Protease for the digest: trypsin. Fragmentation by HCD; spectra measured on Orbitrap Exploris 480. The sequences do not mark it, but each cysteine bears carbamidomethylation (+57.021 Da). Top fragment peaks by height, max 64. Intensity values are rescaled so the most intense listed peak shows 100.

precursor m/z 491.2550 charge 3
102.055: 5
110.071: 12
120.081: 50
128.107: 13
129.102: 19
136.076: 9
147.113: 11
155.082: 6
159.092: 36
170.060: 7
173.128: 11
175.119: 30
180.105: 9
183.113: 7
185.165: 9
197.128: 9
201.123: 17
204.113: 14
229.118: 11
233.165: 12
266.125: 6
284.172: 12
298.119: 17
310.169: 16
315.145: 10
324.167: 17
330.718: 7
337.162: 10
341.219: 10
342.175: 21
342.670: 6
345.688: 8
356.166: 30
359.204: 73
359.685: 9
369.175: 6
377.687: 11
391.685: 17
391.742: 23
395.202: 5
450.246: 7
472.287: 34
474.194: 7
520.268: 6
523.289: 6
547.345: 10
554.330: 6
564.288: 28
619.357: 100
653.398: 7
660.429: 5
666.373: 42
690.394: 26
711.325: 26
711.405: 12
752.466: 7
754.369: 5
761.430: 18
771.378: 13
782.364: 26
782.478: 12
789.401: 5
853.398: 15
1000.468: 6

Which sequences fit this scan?
GAHAIGGM(+15.99)AAFIPSR
Certainty: near certain

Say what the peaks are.
- 110.071: immonium H
- 120.081: immonium F
- 175.119: y1
- 180.105: y3++
- 266.125: b3
- 337.162: b4
- 342.175: y3-NH3
- 356.166: b8++
- 359.204: y3
- 391.685: b9++
- 450.246: b5
- 472.287: y4
- 564.288: b7
- 619.357: y5
- 690.394: y6
- 711.325: b8
- 754.369: a9
- 761.430: y7
- 782.364: b9
- 789.401: b10-CH4SO
- 853.398: b10
- 1000.468: b11

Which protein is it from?
Malate synthase (aceB, A0AA37BUX2, Streptomyces albidoflavus), residues 330 to 344 (not unique: other genes encoding it, 4).

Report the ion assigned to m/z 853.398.
m/z 853.398 corresponds to b10, i.e. the first 10 residues (GAHAIGGMAA), charge 1+.

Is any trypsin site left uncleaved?
None.